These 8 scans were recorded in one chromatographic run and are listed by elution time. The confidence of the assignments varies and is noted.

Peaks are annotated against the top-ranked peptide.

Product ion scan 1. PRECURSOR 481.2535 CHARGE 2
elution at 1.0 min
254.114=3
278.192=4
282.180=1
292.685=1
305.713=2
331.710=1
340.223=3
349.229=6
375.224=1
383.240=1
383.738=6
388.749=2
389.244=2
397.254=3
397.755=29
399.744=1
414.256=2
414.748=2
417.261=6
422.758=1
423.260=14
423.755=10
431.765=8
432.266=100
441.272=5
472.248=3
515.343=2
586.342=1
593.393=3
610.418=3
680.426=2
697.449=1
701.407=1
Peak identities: b_3-H3PO4 254.114 | y_2 278.192 | y_5(2+) 305.713 | y_6-H2O(2+) 340.223 | y_6(2+) 349.229 | y_7-H2O(2+) 388.749 | y_7-NH3(2+) 389.244 | y_7(2+) 397.755 | p-H3PO4(2+) 432.266 | p-H2O(2+) 472.248 | b_6-H3PO4 586.342 | y_5-NH3 593.393 | y_5 610.418 | y_6-NH3 680.426 | y_6 697.449
Top candidate: S[Phospho]PSGLR[Label:13C(6)]PR[Label:13C(6)] - firm
Chemical formula: C24[13C]12H65N14O14P; Theoretical neutral mass: 960.4945 Da; Mass error: -2.1 ppm; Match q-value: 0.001; Species: Homo sapiens; Observed mass: 960.492 Da

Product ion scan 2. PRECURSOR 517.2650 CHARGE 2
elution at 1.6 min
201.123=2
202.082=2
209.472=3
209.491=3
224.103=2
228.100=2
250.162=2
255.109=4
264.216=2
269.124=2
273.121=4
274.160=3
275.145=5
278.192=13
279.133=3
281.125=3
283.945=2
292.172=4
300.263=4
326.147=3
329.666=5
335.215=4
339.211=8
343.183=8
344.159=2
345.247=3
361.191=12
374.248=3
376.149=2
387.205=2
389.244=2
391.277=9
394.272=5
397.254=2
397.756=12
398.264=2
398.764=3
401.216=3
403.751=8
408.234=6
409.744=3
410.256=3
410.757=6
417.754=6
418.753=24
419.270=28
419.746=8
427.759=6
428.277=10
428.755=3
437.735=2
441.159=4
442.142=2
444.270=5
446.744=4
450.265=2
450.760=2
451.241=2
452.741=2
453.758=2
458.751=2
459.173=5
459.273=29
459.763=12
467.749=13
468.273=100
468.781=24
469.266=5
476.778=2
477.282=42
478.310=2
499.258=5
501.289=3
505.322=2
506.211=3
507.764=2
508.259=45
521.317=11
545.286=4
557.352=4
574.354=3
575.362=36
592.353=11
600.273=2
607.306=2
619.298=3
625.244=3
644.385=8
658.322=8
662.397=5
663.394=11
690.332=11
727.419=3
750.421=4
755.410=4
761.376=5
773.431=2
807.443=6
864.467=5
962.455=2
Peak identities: b_2-H2O 274.160 | b_2-NH3 275.145 | b_2 292.172 | b_3-H3PO4 361.191 | y_3-NH3 374.248 | y_3 391.277 | b_3-H2O 441.159 | b_3-NH3 442.142 | y_7(2+) 452.741 | b_3 459.173 | p-H3PO4(2+) 468.273 | y_4 478.310 | p-H2O(2+) 508.259 | y_5-H2O 557.352 | y_5 575.362 | b_5-H2O 625.244 | y_6-H3PO4 644.385 | b_7-H3PO4 755.410
Top candidate: ER[Label:13C(6)]S[Phospho]PSPLR[Label:13C(6)] - firm
Chemical formula: C27[13C]12H69N14O16P; Theoretical neutral mass: 1032.5156 Da; Mass error: -0.2 ppm; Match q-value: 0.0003; Species: Homo sapiens; Observed mass: 1032.515 Da

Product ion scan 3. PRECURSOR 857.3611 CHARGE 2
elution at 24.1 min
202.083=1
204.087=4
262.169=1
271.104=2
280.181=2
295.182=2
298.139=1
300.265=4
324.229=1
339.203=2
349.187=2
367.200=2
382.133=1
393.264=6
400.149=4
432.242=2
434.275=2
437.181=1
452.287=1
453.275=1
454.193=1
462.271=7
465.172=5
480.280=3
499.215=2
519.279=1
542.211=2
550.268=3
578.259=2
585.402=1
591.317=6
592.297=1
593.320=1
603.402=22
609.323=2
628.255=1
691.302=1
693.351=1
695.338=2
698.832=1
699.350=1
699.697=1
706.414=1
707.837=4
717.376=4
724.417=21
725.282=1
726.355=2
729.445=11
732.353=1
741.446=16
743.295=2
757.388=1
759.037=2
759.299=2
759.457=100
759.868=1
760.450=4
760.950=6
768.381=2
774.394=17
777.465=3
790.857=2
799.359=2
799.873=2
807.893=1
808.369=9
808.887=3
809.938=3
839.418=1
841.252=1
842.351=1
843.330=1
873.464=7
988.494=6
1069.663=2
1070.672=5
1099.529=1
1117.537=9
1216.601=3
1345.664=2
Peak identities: b_2 202.083 | b_3-H3PO4 271.104 | y_2 295.182 | b_4-H3PO4 400.149 | y_3 432.242 | b_5-H3PO4 499.215 | y_4 519.279 | y_10-H2O(2+) 550.268 | b_6-H3PO4 628.255 | y_13-H3PO4(2+) 707.837 | y_6 717.376 | b_7-H3PO4 743.295 | y_7 774.394 | p-H3PO4(2+) 808.369 | b_7 841.252 | b_8-H3PO4 842.351 | y_8 873.464 | y_9 988.494 | y_10-H2O 1099.529 | y_10 1117.537 | y_11 1216.601 | y_12 1345.664
Top candidate: SNS[Phospho]EVEDVGPTSHNR[Label:13C(6)] - firm
Chemical formula: C58[13C]6H103N22O31P; Theoretical neutral mass: 1712.7099 Da; Mass error: -1.3 ppm; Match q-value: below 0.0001; Species: Homo sapiens; Observed mass: 1712.708 Da

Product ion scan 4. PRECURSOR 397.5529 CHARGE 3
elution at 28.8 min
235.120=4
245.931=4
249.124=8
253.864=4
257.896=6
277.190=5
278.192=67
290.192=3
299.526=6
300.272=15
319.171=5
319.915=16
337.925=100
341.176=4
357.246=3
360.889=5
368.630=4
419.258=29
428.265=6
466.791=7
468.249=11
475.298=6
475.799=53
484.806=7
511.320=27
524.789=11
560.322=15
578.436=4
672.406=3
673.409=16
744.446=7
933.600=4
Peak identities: y_2 278.192 | y_7-H3PO4(2+) 419.258 | y_7(2+) 468.249 | y_8-H3PO4(2+) 475.799 | y_9-H3PO4(2+) 511.320 | y_8(2+) 524.789
Top candidate: AAISQLR[Label:13C(6)]S[Phospho]PR[Label:13C(6)] - good
Chemical formula: C34[13C]12H84N17O17P; Theoretical neutral mass: 1189.6371 Da; Mass error: -0.2 ppm; Species: Homo sapiens; Observed mass: 1189.637 Da

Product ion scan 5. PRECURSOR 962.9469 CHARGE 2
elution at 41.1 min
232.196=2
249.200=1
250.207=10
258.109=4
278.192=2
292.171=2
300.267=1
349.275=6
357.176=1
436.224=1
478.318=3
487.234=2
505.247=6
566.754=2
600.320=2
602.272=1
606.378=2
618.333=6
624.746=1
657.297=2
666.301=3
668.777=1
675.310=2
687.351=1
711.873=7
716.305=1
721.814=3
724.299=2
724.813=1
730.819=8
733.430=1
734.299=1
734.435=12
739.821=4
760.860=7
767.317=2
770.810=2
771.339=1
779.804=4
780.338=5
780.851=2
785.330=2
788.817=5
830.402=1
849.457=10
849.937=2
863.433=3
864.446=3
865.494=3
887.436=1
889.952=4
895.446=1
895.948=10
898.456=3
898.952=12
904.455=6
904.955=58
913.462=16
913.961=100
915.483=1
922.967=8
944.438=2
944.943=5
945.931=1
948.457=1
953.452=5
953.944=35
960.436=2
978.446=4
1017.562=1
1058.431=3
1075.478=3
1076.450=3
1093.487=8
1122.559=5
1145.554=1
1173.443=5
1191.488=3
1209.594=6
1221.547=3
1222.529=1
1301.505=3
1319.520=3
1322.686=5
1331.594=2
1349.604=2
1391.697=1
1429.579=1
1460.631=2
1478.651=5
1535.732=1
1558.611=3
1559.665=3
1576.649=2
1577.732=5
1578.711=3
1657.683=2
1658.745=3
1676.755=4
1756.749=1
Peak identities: y_2-H2O 232.196 | y_2 250.207 | internal-QE 258.109 | b_2 292.171 | y_3 349.275 | internal-QEV 357.176 | b_4 436.224 | y_4 478.318 | b_5-H3PO4 505.247 | y_5 606.378 | b_6-H3PO4 618.333 | b_12(2+) 624.746 | b_14-H3PO4(2+) 675.310 | b_6 716.305 | b_14(2+) 724.299 | y_7 734.435 | b_15-H3PO4(2+) 739.821 | b_15-H2O(2+) 779.804 | y_15-NH3(2+) 780.338 | b_7-H2O 785.330 | b_15(2+) 788.817 | y_8 849.457 | b_9-H3PO4 863.433 | p-H3PO4(2+) 913.961 | p-H2O(2+) 953.944 | b_10-H2O 1058.431 | b_11-H3PO4 1093.487 | y_11 1122.559 | b_11-H2O 1173.443 | y_12 1209.594 | b_13-H3PO4 1221.547 | b_13-H2O 1301.505 | b_13 1319.520 | y_13 1322.686 | b_14-H3PO4 1349.604 | y_14-H3PO4 1391.697 | b_14-H2O 1429.579 | b_15-H3PO4 1478.651 | b_15-H2O 1558.611 | y_15-NH3 1559.665 | b_16-H3PO4 1577.732 | b_16-H2O 1657.683 | b_17-H2O 1756.749
Top candidate: ER[Label:13C(6)]GSS[Phospho]LSGTDDGAQEVVK[Label:2H(4)] - good
Chemical formula: C67[13C]6H120[2H]4N23O35P; Theoretical neutral mass: 1923.8820 Da; Mass error: -1.4 ppm; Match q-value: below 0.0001; Species: Homo sapiens; Observed mass: 1923.879 Da

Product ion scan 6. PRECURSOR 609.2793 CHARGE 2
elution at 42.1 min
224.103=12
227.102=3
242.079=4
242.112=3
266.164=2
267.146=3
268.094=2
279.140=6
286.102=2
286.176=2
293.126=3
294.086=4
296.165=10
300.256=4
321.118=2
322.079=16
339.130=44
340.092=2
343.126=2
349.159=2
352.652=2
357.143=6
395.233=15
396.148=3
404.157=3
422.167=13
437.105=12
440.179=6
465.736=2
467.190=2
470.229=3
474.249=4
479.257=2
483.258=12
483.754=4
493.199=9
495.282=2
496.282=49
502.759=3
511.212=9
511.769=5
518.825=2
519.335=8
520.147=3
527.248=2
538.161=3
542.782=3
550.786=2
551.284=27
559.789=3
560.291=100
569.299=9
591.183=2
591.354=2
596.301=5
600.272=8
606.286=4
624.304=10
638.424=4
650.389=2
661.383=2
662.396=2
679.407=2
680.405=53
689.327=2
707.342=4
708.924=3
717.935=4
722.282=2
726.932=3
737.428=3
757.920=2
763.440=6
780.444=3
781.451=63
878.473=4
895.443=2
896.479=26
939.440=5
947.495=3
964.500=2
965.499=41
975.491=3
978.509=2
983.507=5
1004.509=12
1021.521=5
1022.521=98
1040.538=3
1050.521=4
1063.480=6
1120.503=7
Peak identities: b_3-H3PO4 224.103 | y_2-NH3 279.140 | internal-TAL 286.176 | a_3 294.086 | y_2 296.165 | b_3 322.079 | b_4-H3PO4 339.130 | y_3 395.233 | b_4 437.105 | b_5-H3PO4 440.179 | y_4-NH3 479.257 | y_9-H3PO4(2+) 483.258 | y_4 496.282 | b_6-H3PO4 511.212 | y_10-H3PO4(2+) 511.769 | b_5-H2O 520.147 | b_5 538.161 | p-H3PO4(2+) 560.291 | b_6-H2O 591.183 | y_5-H2O 591.354 | p-H2O(2+) 600.272 | b_7-H3PO4 624.304 | y_6-H2O 662.396 | y_6 680.405 | b_7 722.282 | y_7-H2O 763.440 | y_7 781.451 | y_8-H2O 878.473 | y_8 896.479 | b_10-H3PO4 939.440 | y_9-H3PO4 965.499 | y_10-H3PO4 1022.521 | y_9 1063.480 | y_10 1120.503
Top candidate: PGS[Phospho]DTALTVDR[Label:13C(6)] - firm
Chemical formula: C40[13C]6H79N14O22P; Theoretical neutral mass: 1216.5432 Da; Mass error: +0.7 ppm; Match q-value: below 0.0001; Species: Homo sapiens; Observed mass: 1216.544 Da

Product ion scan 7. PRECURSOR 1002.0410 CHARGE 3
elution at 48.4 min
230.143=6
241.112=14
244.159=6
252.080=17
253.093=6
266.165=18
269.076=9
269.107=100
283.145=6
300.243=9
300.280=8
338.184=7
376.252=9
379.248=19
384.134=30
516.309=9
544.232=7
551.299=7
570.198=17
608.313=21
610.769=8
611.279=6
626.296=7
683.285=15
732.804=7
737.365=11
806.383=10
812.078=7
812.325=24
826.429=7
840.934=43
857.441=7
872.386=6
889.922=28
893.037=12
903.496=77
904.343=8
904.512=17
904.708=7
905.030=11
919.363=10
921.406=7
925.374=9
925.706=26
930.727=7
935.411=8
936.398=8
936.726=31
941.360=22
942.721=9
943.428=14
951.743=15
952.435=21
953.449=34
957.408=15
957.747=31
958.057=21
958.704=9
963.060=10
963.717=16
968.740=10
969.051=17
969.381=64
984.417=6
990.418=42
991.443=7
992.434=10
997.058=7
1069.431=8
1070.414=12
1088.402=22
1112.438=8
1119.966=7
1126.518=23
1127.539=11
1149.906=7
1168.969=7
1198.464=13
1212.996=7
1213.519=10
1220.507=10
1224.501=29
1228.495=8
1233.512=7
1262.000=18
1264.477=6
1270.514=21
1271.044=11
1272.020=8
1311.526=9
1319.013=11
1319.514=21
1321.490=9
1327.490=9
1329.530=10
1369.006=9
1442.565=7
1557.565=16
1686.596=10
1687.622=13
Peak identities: a_2 241.112 | y_2 266.165 | b_2 269.107 | y_3 379.248 | b_3 384.134 | y_5 551.299 | b_5 570.198 | y_6 608.313 | y_11-H3PO4(2+) 610.769 | b_6 683.285 | y_13-H3PO4(2+) 732.804 | y_7 737.365 | y_8-H3PO4 806.383 | b_7 812.325 | y_8 904.343 | y_16-H3PO4(2+) 919.363 | y_9-H3PO4 921.406 | b_8 941.360 | p-H3PO4(3+) 969.381 | b_9 1069.431 | y_10-H3PO4 1088.402 | y_19-H3PO4(2+) 1112.438 | b_19-H3PO4(2+) 1149.906 | y_20-H3PO4(2+) 1168.969 | b_10 1198.464 | y_11-H3PO4 1220.507 | y_21-H3PO4(2+) 1233.512 | y_22-H3PO4(2+) 1262.000 | y_23-H3PO4(2+) 1319.514 | b_11 1327.490 | b_12 1442.565 | b_13 1557.565 | b_14 1686.596
Top candidate: MHDGELEEQEEDDEK[Label:2H(4)]S[Phospho]DS[Phospho]EGGDLDK[Label:2H(4)] - firm
Chemical formula: C111H164[2H]8N30O61P2S; Theoretical neutral mass: 3003.0977 Da; Mass error: +1.1 ppm; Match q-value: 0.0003; Species: Homo sapiens; Observed mass: 3003.101 Da

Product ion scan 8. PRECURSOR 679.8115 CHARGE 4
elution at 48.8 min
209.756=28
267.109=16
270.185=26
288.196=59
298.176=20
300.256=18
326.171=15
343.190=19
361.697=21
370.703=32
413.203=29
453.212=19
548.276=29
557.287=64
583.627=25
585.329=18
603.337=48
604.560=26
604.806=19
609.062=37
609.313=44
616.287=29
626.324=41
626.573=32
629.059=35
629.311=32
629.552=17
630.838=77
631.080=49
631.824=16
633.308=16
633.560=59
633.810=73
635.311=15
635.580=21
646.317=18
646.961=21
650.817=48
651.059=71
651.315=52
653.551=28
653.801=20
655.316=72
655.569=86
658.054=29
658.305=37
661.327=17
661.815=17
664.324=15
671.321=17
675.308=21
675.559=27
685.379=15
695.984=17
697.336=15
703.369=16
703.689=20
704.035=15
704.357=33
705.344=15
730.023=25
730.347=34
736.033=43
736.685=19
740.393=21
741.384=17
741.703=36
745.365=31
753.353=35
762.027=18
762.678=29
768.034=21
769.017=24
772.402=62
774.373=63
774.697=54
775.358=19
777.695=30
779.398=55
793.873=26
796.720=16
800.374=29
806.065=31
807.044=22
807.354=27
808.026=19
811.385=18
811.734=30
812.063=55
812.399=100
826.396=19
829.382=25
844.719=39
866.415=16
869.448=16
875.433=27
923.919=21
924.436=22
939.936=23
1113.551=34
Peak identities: y_2-H2O 270.185 | y_2 288.196 | internal-PLD 326.171 | b_6-H3PO4(2+) 343.190 | y_6-H2O(2+) 361.697 | y_6(2+) 370.703 | y_9-H2O(2+) 548.276 | y_9(2+) 557.287 | y_5-H2O 585.329 | y_5 603.337 | y_15(3+) 616.287 | p-H3PO4(4+) 655.316 | p-H3PO4(4+) 13C 655.569 | p-H2O(4+) 675.308 | p-NH3(4+) 675.559 | b_6-H3PO4 685.379 | y_6 740.393 | b_13-H3PO4(2+) 753.353 | b_7-H3PO4 772.402 | y_13(2+) 793.873 | y_14-H2O(2+) 866.415 | y_7 869.448 | y_15(2+) 923.919 | b_16-H3PO4(2+) 939.936 | y_9 1113.551
Top candidate: S[Phospho]PLDQR[Label:13C(6)]SPYGSR[Label:13C(6)]S[Phospho]PFEHSVEHK[Label:2H(4)] - speculative; SPLDQR[Label:13C(6)]S[Phospho]PYGSR[Label:13C(6)]S[Phospho]PFEHSVEHK[Label:2H(4)] - speculative; S[Phospho]PLDQR[Label:13C(6)]SPYGS[Phospho]R[Label:13C(6)]SPFEHSVEHK[Label:2H(4)] - speculative; SPLDQR[Label:13C(6)]S[Phospho]PYGS[Phospho]R[Label:13C(6)]SPFEHSVEHK[Label:2H(4)] - speculative
Positional isomers that this scan does not fully resolve.
Species: Homo sapiens; Observed mass: 2715.217 Da

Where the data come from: Sample source (organism): Homo sapiens. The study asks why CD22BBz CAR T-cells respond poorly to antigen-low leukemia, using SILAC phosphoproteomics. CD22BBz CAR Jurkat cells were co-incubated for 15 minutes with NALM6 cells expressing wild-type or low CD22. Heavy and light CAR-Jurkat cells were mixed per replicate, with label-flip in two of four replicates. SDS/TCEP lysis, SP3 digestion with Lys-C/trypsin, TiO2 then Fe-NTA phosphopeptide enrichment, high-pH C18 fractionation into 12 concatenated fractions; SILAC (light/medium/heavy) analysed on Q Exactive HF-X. Conditions of this sample: strain: Jurkat (CD22BBz CAR clone) co-incubated with NALM6; material: cells; time: 15 min co-incubation; extract: phosphopeptides (TiO2 and Fe-NTA enrichment); fraction: high pH fraction 5. Proteolysis: trypsin. Spectra from Q Exactive HF-X, fragmentation method HCD.